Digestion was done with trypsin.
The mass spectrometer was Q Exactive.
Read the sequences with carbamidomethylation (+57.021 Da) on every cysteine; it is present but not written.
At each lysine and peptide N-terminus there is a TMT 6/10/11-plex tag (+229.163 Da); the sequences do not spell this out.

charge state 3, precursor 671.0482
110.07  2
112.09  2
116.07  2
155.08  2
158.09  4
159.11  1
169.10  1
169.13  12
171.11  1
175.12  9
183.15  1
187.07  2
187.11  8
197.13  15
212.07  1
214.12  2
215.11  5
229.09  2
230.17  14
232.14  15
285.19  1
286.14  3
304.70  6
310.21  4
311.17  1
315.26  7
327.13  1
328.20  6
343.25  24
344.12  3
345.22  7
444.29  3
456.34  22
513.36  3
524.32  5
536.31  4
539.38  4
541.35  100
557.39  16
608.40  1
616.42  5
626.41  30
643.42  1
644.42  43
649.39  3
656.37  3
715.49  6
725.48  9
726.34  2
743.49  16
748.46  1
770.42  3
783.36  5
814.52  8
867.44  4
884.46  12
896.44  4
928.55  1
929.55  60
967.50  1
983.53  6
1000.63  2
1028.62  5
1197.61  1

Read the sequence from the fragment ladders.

For precursor m/z 671.0482 and charge 3+: neutral mass 2010.123 Da.

y ladder from the C-terminus, baseline water + proton = 19.018:
y1 175.12: +156.10 = R
y2 232.14: +57.02 = G
y3 345.22: +113.08 = L/I
y4 444.29: +99.07 = V
y5 541.35: +97.06 = P
y6 656.37: +115.02 = D
y7 770.42: +114.05 = N
y8 884.46: +114.04 = N
y9 983.53: +99.07 = V
y11 1197.61: +214.08 = a gap consistent with D + V
Spacing between the final y ion and MH+: 813.52 = residues not identified by this step

b fragments, read from the N-terminus, starting with one proton (1.007):
b1 343.25: +342.24 = L/I with the terminal +229.16
b2 456.34: +113.09 = L/I
b3 557.39: +101.05 = T
b4 644.42: +87.03 = S
b5 743.49: +99.07 = V
b6 814.52: +71.03 = A
b7 929.55: +115.03 = D
b8 1028.62: +99.07 = V

Match: LITSVADVVNNDPVIGR, calculated mass 2010.131 Da. The ladders do not distinguish L from I.

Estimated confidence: very strong
Ions assigned:
  175.12 y1
  232.14 y2
  345.22 y3
  444.29 y4
  541.35 y5
  656.37 y6
  770.42 y7
  884.46 y8
  983.53 y9
  1197.61 y11
  343.25 b1
  456.34 b2
  557.39 b3
  644.42 b4
  743.49 b5
  814.52 b6
  929.55 b7
  1028.62 b8
  158.09 y1-NH3
  215.11 y2-NH3
  328.20 y3-NH3
  524.32 y5-NH3
  867.44 y8-NH3
  539.38 b3-H2O
  626.41 b4-H2O
  725.48 b5-H2O
  315.26 a1
  616.42 a4
  715.49 a5
  1000.63 a8
  159.11 SV-CO internal
  169.10 SV-H2O internal
  169.13 PV-CO internal
  171.11 VA internal
  187.07 AD internal
  187.11 SV internal
  197.13 PV internal
  214.12 VN internal
  229.09 NN internal
  286.14 VAD internal
  310.21 PVI internal
  327.13 NDP internal
  344.12 NND internal
  112.09 imm R-NH3
  230.17 intact tag